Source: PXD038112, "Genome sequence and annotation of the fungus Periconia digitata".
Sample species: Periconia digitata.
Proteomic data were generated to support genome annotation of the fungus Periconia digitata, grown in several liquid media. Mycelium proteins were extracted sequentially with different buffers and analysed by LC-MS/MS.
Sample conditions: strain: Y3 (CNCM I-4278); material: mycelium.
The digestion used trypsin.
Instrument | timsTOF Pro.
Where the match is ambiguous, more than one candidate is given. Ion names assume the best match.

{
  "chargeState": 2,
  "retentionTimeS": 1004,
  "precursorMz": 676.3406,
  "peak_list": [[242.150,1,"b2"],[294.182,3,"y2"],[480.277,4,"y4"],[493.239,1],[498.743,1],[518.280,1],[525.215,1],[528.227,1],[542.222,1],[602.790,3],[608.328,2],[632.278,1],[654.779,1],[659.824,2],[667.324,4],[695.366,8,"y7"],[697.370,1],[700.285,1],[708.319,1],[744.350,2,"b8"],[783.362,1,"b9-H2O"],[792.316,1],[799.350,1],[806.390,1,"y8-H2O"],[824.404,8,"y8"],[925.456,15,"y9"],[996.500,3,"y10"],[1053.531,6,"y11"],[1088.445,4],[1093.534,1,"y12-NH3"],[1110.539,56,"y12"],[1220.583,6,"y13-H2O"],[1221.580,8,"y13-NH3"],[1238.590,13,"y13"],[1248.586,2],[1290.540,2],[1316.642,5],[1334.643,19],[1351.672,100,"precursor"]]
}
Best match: LQGGATESGASVFK (confidence 0.99)
Mods: none
Molecular formula: C58H94N16O21
Share of listed intensity explained: 80%
Cleavages seen: 10 of 13